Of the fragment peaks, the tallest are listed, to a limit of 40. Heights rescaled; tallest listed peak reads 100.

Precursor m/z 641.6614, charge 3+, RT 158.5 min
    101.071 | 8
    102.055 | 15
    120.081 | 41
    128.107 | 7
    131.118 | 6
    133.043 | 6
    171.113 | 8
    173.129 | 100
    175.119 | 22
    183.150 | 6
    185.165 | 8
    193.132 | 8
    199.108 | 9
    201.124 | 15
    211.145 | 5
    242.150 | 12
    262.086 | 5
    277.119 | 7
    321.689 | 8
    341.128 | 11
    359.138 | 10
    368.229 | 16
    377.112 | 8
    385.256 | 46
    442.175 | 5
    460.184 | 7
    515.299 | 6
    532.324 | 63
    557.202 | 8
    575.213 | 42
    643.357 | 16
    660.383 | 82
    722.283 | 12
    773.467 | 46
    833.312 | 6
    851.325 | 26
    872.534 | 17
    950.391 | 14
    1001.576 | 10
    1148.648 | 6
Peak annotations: 175.119 [y1] | 385.256 [y3] | 193.132 [y3(2+)] | 532.324 [y4] | 660.383 [y5] | 773.467 [y6] | 872.534 [y7] | 1001.576 [y8] | 1148.648 [y9] | 201.124 [b2] | 368.229 [y3-NH3] | 515.299 [y4-NH3] | 643.357 [y5-NH3] | 173.129 [a2] | 171.113 [PT-CO internal] | 183.150 [IP-CO internal] | 199.108 [PT internal] | 211.145 [IP internal] | 242.150 [IQ internal] | 262.086 [TC[Carbamidomethyl] internal] | 277.119 [FE internal] | 341.128 [PTC[Carbamidomethyl]-H2O internal] | 359.138 [PTC[Carbamidomethyl] internal] | 377.112 [C[Carbamidomethyl]TD internal] | 460.184 [PTC[Carbamidomethyl]T internal] | 575.213 [PTC[Carbamidomethyl]TD internal] | 722.283 [PTC[Carbamidomethyl]TDF internal] | 101.071 [imm. Q] | 102.055 [imm. E] | 120.081 [imm. F] | 133.043 [imm. C(cam)]
Leading candidate: SIPTC[Carbamidomethyl]TDFEVIQFPLR
Confidence: secure, 99%
Intensity explained: 88%
Bond coverage: 9 of 15
Taxon: Homo sapiens
Neutral mass: 1921.962 Da
Order not shown by the fragments: S1-I2, P3-D7, P14-L15

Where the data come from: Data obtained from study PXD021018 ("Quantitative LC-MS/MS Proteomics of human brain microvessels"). Sample origin: Homo sapiens. Experimental condition: material: brain microvessels; extract: tryptic peptides (FASP). Digest: trypsin. The mass spectrometer used was Q Exactive HF, with HCD as the fragmentation method.